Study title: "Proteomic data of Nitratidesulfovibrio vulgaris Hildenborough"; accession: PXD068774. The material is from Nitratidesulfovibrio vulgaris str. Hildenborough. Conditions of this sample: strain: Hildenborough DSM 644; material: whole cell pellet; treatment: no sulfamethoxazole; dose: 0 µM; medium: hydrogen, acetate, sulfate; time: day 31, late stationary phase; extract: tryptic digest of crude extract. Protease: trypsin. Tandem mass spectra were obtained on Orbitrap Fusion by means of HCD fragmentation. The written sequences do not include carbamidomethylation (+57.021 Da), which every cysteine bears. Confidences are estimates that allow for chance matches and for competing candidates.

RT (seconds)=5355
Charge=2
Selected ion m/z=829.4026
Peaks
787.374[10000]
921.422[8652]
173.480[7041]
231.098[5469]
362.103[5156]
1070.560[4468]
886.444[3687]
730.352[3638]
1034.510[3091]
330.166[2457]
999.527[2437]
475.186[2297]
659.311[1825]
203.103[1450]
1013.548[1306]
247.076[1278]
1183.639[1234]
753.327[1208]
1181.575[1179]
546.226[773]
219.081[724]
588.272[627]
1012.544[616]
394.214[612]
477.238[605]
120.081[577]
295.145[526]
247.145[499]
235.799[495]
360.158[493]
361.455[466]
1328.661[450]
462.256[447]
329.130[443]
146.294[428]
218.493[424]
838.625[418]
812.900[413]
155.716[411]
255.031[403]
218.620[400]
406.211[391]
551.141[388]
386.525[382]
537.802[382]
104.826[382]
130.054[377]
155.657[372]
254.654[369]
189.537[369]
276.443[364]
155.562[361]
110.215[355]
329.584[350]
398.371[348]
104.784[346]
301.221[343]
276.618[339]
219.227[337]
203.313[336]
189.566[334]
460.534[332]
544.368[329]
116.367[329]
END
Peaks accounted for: 120.08 = immonium F | 203.10 = a2+ | 231.10 = b2+ | 329.13 = internal PAC | 330.17 = b3+ | 394.21 = internal VFF | 462.26 = y4+ | 477.24 = b4+ | 753.33 = y6+ | 921.42 = y8+ | 1034.51 = y9+ | 1181.58 = y10+ | 1328.66 = y11+
Plausible peptides:
1. TEVFFLPACMSVEK - almost certain, 99%
Mods: only the fixed ones
Elemental formula: C75H116N16O22S2
Theoretical neutral mass: 1656.7892 Da
Precursor mass error: +0.9 ppm
Backbone bonds with an ion: 7 of 13
Protein match: Formate dehydrogenase, alpha subunit, selenocysteine-containing (fdnG-2, Q728X0)
Protein positions: 600-613
Protein's organism: Nitratidesulfovibrio vulgaris